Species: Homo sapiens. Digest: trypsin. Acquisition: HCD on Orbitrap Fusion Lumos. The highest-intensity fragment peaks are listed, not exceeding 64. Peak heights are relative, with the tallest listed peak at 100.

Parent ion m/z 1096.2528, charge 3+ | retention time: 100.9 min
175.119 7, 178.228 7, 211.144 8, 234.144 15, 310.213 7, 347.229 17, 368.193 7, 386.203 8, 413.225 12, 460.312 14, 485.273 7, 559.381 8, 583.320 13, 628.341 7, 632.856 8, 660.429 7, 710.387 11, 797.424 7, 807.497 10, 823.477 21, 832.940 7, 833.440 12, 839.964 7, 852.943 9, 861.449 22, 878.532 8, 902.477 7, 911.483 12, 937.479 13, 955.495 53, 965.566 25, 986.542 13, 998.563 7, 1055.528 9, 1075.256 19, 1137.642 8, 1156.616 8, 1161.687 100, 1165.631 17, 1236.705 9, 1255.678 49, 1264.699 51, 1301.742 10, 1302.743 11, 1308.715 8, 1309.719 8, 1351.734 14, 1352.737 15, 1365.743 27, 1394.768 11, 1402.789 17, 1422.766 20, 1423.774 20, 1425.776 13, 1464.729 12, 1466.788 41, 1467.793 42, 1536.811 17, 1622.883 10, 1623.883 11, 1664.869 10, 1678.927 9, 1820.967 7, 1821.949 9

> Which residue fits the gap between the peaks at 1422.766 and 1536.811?
The match is asparagine (N): gap 114.045, residue mass 114.043.

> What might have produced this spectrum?
AGQRPSLSGTPLVSANQGVTGM[Oxidation]PVSAFTVILSK, confident, 99%

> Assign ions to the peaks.
211.14 = internal PL, 234.14 = y2, 310.21 = internal PLV, 347.23 = y3, 386.20 = internal QGVT, 413.23 = b4, 460.31 = y4, 559.38 = y5, 583.32 = b12^2, 632.86 = b13^2, 660.43 = y6, 710.39 = b7, 797.42 = b8, 807.50 = y7, 832.94 = b17^2, 833.44 = b17^2 13C, 852.94 = b18-NH3^2, 861.45 = b18^2, 878.53 = y8, 902.48 = b19-NH3^2, 937.48 = b10-H2O, 955.50 = b10, 965.57 = y9, 1137.64 = a12, 1161.69 = y11, 1165.63 = b12, 1236.71 = a13, 1264.70 = b13, 1301.74 = y13-CH4SO, 1302.74 = y13-CH4SO 13C, 1308.72 = y12, 1309.72 = y12 13C, 1351.73 = b14, 1352.74 = b14 13C, 1365.74 = y13, 1394.77 = a15, 1402.79 = y14-CH4SO, 1422.77 = b15, 1423.77 = b15 13C, 1466.79 = y14, 1467.79 = y14 13C, 1536.81 = b16, 1622.88 = y16, 1623.88 = y16 13C, 1664.87 = b17, 1820.97 = b19

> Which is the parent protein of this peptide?
Collagen alpha-1(X) chain (COL10A1, Q03692), residues 528 to 560.

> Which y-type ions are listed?
y2, y3, y4, y5, y6, y7, y8, y9, y11, y12, y13, y14 and y16.

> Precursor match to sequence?
The deviation from the calculated m/z of 1096.2536 is -0.8 ppm.

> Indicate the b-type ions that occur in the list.
b4, b7, b8, b10, b12, b13, b14, b15, b16, b17, b18 and b19.